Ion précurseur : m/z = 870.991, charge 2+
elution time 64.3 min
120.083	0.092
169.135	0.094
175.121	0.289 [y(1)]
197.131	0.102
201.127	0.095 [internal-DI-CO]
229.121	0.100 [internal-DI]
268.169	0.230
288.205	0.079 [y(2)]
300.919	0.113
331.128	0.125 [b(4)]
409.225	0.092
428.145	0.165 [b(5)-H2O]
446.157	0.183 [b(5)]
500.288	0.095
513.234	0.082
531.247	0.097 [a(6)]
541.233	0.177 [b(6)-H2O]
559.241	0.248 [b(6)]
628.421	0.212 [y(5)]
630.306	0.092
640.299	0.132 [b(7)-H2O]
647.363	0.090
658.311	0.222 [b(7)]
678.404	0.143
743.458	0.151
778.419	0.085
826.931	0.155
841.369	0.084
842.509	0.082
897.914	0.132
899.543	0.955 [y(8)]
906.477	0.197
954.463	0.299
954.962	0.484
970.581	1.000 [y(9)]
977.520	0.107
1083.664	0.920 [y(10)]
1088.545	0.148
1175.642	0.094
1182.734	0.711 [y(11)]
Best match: GSADDIVIAGVDNLLIR, almost certain
Modifications: none | Chemical formula: C75H129N21O26 | Cleavages seen: 9 of 16

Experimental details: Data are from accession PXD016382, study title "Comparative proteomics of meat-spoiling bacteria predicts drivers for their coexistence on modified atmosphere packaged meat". Sample details: material: bacterial cells; medium: meat simulation medium; time: exponential growth phase. Proteins were cut into peptides with trypsin. The spectra come from Q Exactive HF-X, and fragmentation was by HCD.